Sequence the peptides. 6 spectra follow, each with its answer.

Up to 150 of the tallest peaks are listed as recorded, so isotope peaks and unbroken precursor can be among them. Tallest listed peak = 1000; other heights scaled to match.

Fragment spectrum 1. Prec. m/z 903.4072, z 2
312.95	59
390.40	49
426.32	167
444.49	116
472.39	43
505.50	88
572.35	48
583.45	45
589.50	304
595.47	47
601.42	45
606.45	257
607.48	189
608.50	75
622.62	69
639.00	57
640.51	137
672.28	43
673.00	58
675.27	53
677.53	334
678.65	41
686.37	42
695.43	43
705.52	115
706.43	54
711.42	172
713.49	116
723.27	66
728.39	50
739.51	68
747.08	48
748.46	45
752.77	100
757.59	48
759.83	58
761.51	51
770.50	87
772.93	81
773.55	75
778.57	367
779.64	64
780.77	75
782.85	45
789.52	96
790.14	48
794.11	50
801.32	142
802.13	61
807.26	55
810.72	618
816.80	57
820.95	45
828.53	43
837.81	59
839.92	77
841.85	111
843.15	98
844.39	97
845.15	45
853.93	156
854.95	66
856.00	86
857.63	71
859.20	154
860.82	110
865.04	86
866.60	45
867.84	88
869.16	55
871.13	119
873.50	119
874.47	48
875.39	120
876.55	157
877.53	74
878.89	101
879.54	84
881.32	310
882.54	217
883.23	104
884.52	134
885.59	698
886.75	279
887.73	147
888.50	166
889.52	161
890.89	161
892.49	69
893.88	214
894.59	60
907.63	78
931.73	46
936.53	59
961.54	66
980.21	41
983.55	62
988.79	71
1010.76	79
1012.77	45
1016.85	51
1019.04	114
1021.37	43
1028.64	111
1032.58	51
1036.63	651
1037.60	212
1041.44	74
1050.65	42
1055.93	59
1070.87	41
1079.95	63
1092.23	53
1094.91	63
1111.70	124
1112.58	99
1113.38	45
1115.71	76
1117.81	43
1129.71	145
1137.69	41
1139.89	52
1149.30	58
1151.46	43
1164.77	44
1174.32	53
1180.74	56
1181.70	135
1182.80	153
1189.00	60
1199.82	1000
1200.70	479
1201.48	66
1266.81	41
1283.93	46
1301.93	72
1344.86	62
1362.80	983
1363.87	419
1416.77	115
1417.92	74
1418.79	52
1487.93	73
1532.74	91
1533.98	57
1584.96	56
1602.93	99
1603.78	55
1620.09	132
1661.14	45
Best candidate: SVSGLYYEETATDADGK
P(correct): 0.99
Matched intensity: 41%
Precursor neutral mass: 1804.800 Da
Interpreted peaks: y11 at 1199.82; y12 at 1362.80; y10 at 1036.63; y15^2 at 810.72; y12 iso1 at 1363.87; y8 at 778.57; y7 at 677.53; b6-H2O at 589.50; y6 at 606.45; y10 iso1 at 1037.60; b6 at 607.48; b5-H2O at 426.32; b10 at 1129.71; y11-H2O at 1181.70; b10-H2O at 1111.70; b5 at 444.49; b13 at 1416.77; b9 at 1028.64; b10-H2O iso1 at 1112.58; b15 at 1602.93; y14 at 1532.74; y5 at 505.50; b7 at 770.50; y9 at 907.63; b6 iso1 at 608.50; b13 iso1 at 1417.92; b14 at 1487.93; y8 iso1 at 779.64; b15 iso1 at 1603.78; y8-NH3 at 761.51; y4 at 390.40; y7 iso1 at 678.65

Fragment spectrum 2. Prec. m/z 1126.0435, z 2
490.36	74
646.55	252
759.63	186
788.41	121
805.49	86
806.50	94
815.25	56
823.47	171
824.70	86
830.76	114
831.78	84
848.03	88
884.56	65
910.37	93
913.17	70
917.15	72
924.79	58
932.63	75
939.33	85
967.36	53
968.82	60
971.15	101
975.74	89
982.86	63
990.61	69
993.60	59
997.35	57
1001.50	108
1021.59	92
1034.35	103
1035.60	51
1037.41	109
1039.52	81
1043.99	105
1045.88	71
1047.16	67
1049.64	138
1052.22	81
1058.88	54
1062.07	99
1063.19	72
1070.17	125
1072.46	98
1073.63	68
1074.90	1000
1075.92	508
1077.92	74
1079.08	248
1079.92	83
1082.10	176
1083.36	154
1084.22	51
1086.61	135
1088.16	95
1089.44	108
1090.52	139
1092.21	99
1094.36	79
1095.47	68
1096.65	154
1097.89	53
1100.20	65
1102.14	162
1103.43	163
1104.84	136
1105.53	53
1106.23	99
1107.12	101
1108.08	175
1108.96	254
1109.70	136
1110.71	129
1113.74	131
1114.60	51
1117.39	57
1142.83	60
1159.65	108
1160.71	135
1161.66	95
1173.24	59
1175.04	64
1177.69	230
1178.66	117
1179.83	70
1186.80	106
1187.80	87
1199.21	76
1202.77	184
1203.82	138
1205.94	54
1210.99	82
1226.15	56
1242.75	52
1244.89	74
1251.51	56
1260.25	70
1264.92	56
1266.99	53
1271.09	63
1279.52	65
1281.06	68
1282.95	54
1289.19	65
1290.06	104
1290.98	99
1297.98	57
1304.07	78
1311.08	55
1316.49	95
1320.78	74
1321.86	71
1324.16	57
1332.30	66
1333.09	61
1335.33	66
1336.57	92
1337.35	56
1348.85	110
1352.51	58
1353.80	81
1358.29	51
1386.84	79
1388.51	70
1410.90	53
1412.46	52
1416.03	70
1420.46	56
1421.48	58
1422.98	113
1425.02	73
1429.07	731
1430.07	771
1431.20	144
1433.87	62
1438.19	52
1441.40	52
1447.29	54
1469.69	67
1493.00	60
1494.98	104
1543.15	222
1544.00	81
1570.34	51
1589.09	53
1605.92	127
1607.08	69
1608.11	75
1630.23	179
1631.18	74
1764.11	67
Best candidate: FEDTESNPEQPFAIGVTLEK
P(correct): 0.99
Matched intensity: 37%
Protein match: Peroxin/Ferlin domain-containing protein (SELMODRAFT_447723, D8T1T1)
Precursor neutral mass: 2250.072 Da
Interpreted peaks: y10 at 1074.90; y13 iso1 at 1430.07; y13 at 1429.07; y10 iso1 at 1075.92; y6 at 646.55; b10 at 1177.69; y14 at 1543.15; y7 at 759.63; y11 at 1202.77; y15 at 1630.23; b7 at 823.47; y11 iso1 at 1203.82; b9 at 1049.64; b10-NH3 at 1160.71; b14 at 1605.92; b10 iso1 at 1178.66; y8 at 830.76; b10-H2O at 1159.65; b10-NH3 iso1 at 1161.66; b7-NH3 at 806.50; a9 at 1021.59; b7-H2O at 805.49; y14 iso1 at 1544.00; y4 at 490.36; y15 iso1 at 1631.18; b14 iso1 at 1607.08; b13 at 1493.00; y13-H2O at 1410.90

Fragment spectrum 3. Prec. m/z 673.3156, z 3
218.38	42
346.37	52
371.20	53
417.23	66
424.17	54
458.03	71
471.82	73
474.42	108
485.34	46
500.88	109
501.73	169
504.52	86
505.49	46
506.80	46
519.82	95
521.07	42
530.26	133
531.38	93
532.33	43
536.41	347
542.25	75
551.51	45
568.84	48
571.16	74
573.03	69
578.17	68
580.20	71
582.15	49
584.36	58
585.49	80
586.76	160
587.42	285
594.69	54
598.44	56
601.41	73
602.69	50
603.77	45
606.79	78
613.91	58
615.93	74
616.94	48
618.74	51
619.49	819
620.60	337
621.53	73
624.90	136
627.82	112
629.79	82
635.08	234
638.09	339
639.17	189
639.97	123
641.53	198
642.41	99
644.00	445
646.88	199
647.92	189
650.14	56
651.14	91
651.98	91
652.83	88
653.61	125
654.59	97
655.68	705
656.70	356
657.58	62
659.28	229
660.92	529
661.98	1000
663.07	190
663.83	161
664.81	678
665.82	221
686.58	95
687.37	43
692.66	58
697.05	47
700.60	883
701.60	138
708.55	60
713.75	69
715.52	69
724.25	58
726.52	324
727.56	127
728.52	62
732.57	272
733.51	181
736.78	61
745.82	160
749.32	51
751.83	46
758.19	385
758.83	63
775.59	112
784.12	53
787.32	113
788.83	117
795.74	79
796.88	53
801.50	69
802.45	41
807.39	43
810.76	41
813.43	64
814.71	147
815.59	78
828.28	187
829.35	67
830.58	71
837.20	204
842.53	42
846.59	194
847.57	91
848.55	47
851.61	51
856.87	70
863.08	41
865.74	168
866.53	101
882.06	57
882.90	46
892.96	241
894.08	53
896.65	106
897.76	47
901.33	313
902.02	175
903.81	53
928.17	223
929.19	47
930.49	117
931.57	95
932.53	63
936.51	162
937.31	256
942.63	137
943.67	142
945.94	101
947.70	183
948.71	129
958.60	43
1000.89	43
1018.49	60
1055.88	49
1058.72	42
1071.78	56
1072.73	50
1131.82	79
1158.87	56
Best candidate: DREEPVSEETNLDSAGAAK
P(correct): 0.99
Matched intensity: 30%
Protein match: Uncharacterized protein (SELMODRAFT_443333, D8S0I6)
Precursor neutral mass: 2016.925 Da
Interpreted peaks: b12^2 at 700.60; y7 at 619.49; b11^2 at 644.00; b13^2 at 758.19; b9^2 at 536.41; y7 iso1 at 620.60; b6 at 726.52; b17^2 at 901.33; y8 at 732.57; b15^2 at 837.20; y13^2 at 646.88; y9 at 846.59; y10 at 947.70; b18^2 at 936.51; b10^2 at 586.76; b8 at 942.63; b4 at 530.26; y10 iso1 at 948.71; b6 iso1 at 727.56; y10^2 at 474.42; y9 iso1 at 847.57; y6 at 504.52; b7 at 813.43; y4 at 346.37; y2 at 218.38

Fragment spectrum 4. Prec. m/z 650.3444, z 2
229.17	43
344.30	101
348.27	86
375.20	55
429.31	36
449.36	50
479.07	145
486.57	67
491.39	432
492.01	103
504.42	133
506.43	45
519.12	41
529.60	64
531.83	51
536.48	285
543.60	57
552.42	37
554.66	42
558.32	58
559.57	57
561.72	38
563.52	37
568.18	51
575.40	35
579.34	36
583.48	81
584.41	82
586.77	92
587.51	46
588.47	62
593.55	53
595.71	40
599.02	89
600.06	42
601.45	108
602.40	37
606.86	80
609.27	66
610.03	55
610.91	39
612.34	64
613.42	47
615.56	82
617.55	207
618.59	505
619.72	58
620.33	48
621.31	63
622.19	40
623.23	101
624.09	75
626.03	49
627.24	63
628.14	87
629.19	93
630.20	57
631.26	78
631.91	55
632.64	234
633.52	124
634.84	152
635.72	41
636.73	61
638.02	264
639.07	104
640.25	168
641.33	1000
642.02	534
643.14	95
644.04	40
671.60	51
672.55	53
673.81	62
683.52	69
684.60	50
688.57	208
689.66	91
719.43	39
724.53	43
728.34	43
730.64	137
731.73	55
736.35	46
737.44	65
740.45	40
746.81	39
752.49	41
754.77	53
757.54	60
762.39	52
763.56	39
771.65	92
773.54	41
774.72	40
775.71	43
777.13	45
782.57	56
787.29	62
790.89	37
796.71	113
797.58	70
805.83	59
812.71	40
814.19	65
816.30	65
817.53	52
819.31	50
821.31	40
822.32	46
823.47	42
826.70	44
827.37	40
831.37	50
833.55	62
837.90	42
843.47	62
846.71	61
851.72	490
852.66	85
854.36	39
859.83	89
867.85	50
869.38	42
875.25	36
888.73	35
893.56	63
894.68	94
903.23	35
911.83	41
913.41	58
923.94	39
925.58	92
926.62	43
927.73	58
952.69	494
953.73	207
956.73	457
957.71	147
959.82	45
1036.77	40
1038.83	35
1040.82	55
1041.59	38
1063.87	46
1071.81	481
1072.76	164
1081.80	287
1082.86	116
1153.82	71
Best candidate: VEDPELLESIR
P(correct): 0.99
Matched intensity: 26%
Precursor neutral mass: 1298.674 Da
Interpreted peaks: prec-H2O^2 at 641.33; y9 at 1071.81; y8 at 956.73; y9^2 at 536.48; y5 at 617.55; y9 iso1 at 1072.76; y8 iso1 at 957.71; y8^2 at 479.07; y6 at 730.64; y4 at 504.42; b7 at 796.71; b3 at 344.30; b8 at 925.58; b7 iso1 at 797.58; b6 at 683.52; y6 iso1 at 731.73; b8 iso1 at 926.62; b5-H2O at 552.42

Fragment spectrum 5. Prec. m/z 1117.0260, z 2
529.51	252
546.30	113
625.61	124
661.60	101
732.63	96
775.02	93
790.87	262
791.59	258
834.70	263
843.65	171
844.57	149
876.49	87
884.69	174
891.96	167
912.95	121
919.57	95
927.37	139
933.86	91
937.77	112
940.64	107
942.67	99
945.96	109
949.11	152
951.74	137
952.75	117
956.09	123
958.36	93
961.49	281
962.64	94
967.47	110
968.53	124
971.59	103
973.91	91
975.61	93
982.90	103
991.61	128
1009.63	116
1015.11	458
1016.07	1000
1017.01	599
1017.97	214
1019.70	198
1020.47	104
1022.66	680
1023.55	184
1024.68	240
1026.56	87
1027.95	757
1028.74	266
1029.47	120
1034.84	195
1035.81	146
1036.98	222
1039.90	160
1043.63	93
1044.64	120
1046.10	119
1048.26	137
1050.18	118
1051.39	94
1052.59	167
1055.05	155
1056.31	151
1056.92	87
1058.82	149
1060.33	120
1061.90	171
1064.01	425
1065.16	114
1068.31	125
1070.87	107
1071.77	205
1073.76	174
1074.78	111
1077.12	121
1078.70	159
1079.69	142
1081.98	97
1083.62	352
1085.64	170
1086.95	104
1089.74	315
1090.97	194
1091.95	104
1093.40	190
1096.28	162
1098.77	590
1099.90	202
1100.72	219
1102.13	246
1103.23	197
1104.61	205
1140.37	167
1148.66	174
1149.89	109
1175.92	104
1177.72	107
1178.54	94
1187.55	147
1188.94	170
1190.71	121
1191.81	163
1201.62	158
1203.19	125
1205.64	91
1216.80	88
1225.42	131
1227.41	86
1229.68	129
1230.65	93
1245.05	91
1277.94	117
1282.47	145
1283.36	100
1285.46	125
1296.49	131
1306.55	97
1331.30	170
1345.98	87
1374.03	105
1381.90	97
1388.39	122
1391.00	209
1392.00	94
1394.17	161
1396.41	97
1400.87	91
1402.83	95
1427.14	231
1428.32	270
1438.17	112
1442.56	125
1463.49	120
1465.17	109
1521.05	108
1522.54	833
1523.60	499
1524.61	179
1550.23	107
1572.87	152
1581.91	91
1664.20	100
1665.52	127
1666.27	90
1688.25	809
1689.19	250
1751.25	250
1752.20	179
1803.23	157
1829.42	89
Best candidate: WPFDPAELENPFEGENLTK
P(correct): 0.98
Matched intensity: 4%
Precursor neutral mass: 2232.037 Da
Interpreted peaks: y18-H2O^2 at 1015.11; y10 at 1148.66; b9 at 1085.64; b11 at 1296.49; b4 at 546.30

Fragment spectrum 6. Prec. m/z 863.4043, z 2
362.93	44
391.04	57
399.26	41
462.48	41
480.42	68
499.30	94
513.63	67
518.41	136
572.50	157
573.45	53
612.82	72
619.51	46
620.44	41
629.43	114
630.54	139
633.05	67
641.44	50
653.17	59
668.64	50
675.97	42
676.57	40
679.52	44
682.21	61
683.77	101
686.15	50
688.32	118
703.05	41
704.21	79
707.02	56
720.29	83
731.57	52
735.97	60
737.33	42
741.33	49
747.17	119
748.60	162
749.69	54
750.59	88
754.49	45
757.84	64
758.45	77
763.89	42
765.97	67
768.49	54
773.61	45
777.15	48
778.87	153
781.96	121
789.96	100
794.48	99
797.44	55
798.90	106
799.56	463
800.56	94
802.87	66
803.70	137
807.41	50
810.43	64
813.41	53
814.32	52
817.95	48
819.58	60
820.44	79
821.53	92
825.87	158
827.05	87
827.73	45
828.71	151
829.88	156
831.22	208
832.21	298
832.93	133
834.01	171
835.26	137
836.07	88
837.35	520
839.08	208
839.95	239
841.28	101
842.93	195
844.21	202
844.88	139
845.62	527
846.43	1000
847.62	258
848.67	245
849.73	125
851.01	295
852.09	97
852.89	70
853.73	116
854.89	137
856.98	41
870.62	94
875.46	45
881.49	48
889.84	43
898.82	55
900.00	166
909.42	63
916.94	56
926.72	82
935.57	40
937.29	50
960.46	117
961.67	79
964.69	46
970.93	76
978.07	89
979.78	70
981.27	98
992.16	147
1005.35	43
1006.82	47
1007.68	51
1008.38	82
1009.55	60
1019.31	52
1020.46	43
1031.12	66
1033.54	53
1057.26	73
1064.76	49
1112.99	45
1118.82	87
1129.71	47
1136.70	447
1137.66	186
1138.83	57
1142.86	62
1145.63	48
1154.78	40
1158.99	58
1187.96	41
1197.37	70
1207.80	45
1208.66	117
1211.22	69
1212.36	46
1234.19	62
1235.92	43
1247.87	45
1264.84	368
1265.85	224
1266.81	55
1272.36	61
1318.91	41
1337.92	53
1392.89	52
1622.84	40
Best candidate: LGYGAGAGTETETGAGEGK
P(correct): 0.90
Matched intensity: 13%
Precursor neutral mass: 1724.794 Da
Interpreted peaks: y12 at 1136.70; y14 at 1264.84; y12 iso1 at 1137.66; y8 or b9 at 748.60; b7-H2O at 572.50; prec-H2O^2 at 854.89; y6 at 518.41; b13 at 1208.66; b8-H2O at 629.43; b7-H2O iso1 at 573.45; y16 at 1392.89; y13 at 1207.80; b5 at 462.48

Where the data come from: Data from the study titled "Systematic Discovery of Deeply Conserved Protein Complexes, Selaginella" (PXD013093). This sample is of Selaginella moellendorffii origin. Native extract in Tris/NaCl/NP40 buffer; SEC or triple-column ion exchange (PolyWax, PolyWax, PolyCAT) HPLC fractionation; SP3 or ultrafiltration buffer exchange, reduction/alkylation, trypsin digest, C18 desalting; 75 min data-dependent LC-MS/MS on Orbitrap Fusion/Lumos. Cleaved with trypsin. Acquisition instrument: Orbitrap Fusion Lumos. The fragment scans are low resolution (about ±0.5 m/z).